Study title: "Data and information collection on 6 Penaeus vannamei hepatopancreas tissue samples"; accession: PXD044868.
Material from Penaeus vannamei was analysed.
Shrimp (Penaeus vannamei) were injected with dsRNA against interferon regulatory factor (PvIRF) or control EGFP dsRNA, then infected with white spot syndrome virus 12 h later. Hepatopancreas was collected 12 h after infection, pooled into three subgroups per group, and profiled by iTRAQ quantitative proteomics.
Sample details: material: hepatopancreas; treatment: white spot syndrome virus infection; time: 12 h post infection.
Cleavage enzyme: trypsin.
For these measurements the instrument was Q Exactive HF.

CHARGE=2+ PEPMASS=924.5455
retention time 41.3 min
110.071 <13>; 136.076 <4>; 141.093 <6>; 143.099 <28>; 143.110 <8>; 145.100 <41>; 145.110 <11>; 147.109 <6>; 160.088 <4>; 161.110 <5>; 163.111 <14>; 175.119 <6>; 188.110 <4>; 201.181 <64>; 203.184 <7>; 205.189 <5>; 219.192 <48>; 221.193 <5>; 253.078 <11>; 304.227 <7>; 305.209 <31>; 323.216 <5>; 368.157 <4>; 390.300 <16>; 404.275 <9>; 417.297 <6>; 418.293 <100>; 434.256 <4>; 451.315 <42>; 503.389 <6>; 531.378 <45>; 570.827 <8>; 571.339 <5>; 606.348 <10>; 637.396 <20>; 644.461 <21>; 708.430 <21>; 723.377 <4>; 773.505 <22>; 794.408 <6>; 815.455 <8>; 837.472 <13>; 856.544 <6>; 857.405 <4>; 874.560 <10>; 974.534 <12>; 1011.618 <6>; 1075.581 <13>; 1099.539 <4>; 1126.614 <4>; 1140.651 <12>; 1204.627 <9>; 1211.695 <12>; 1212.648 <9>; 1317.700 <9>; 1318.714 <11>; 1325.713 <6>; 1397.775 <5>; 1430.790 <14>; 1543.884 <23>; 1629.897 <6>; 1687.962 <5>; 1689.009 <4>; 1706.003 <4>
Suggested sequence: (itraq8)-IILETHEAWK(itraq8) 99%
Modifications: an iTRAQ 8-plex tag on the N-terminus and an iTRAQ 8-plex tag on K10
Backbone bonds with an ion: 9 of 9
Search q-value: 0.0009
Neutral mass: 1847.076 Da
Order taken from the database: none
Assignments: 110.071: imm. H; 305.209: tag ion; 368.157: int(ETH); 390.300: a1; 418.293: b1; 451.315: y1; 503.389: a2; 531.378: b2; 570.827: b7++; 606.348: b8++; 637.396: y2; 644.461: b3; 708.430: y3; 773.505: b4; 837.472: y4; 856.544: b5-H2O; 874.560: b5; 974.534: y5; 1011.618: b6; 1075.581: y6; 1140.651: b7; 1204.627: y7; 1211.695: b8; 1317.700: y8; 1318.714: y8 M+1; 1397.775: b9; 1430.790: y9